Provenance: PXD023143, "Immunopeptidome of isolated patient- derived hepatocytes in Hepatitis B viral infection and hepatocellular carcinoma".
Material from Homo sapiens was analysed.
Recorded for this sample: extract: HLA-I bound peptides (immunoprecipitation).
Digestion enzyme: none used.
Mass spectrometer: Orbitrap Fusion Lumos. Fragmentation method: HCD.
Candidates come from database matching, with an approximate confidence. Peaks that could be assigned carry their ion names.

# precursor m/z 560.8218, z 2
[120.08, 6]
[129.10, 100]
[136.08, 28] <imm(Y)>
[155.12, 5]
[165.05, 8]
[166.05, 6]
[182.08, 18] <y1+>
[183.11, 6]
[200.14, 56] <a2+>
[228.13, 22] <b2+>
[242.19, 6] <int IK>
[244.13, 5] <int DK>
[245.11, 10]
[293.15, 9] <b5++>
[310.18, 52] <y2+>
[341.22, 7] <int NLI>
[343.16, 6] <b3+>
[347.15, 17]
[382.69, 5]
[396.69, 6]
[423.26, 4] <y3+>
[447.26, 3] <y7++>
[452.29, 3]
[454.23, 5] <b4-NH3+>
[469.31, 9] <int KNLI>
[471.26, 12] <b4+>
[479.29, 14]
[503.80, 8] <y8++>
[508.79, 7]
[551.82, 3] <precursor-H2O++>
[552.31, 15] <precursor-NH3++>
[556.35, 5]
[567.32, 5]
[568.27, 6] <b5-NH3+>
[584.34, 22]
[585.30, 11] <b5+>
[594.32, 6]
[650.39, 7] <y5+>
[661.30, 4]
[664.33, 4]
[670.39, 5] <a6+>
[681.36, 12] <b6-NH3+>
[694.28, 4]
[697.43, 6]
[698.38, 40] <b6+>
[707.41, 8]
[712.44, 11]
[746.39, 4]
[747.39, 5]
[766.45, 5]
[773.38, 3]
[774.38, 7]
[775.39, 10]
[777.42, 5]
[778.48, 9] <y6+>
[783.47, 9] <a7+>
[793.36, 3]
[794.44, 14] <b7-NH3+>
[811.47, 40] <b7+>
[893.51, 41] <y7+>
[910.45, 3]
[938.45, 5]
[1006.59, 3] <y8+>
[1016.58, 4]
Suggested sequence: NLDKNLIKY
Estimated probability: 0.99
PTMs: none
Molecular formula: C51H85N13O15
Error: +0.2 ppm
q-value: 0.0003
Neutral mass: 1119.629 Da